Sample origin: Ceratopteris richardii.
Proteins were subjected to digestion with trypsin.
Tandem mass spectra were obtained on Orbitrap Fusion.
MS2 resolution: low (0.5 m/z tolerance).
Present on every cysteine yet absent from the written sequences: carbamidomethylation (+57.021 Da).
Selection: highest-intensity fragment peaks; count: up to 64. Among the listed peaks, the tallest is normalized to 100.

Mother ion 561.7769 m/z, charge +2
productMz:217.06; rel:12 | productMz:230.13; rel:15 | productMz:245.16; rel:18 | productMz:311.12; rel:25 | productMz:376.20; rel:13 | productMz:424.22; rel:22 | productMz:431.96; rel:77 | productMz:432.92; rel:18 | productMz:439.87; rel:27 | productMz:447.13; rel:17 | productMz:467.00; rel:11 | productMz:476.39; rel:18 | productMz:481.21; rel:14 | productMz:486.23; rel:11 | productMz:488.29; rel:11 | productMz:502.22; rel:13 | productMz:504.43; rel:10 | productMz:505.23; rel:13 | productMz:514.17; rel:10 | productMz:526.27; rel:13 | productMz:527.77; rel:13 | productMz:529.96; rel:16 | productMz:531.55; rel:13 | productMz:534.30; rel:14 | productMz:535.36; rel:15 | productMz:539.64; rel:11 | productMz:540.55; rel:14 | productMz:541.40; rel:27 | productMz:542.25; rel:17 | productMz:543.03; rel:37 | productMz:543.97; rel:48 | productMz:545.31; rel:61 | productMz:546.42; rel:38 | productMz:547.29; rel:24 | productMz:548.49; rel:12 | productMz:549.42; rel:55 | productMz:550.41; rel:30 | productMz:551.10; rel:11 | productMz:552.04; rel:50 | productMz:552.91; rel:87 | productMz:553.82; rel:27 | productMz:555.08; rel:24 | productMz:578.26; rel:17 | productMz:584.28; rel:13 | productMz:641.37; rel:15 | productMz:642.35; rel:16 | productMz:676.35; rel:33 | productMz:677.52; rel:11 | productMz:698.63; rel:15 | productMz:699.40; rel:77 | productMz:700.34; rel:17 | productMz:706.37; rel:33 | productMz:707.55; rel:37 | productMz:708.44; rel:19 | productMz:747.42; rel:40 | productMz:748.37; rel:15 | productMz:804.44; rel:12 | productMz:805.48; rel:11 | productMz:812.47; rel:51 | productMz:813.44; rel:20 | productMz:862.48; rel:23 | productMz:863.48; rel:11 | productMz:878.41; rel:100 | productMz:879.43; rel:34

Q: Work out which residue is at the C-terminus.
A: R, arginine.

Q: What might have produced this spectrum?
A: {"LMMAMGEALR": "99%"}

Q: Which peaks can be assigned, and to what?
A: 217.06 is a(2) | 245.16 is b(2) | 376.20 is b(3) | 439.87 is y(8)++ | 447.13 is b(4) | 488.29 is y(4) | 545.31 is y(5) | 552.91 is p-H2O++ | 578.26 is b(5) | 676.35 is y(6) | 677.52 is y(6) 13C | 747.42 is y(7) | 748.37 is y(7) 13C | 878.41 is y(8) | 879.43 is y(8) 13C